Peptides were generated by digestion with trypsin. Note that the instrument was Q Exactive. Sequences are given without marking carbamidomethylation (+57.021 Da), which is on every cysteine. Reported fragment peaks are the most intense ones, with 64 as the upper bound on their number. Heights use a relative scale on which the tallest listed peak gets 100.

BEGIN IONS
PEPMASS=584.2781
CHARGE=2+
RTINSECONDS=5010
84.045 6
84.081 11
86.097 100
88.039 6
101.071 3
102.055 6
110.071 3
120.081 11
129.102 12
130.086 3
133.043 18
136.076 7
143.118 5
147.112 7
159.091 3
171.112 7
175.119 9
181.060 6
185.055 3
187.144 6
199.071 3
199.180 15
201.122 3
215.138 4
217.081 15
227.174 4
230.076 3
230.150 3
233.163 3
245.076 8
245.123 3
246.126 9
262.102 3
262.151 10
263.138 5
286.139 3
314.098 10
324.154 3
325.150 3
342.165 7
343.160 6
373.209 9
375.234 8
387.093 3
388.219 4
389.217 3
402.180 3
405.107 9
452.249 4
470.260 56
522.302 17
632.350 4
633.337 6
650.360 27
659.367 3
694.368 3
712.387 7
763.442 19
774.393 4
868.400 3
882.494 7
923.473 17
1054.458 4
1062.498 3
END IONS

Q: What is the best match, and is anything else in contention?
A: DECLQFISR
Confidence: very strong

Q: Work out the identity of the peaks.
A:
ion	m/z
imm E-H2O	84.045
imm L/I	86.097
a1	88.039
imm Q	101.071
imm E	102.055
imm F	120.081
imm C(cam)	133.043
y1	175.119
int. IS	201.122
a2	217.081
b2	245.076
y2-NH3	245.123
y2	262.151
y3	375.234
b3-H2O	387.093
int. LQF	389.217
int. CLQ	402.180
b3	405.107
y4	522.302
y5-H2O	632.350
y5-NH3	633.337
y5	650.360
y6	763.442
y7	923.473

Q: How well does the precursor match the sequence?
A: That is an error of +2.3 ppm, since the calculated m/z is 584.2768.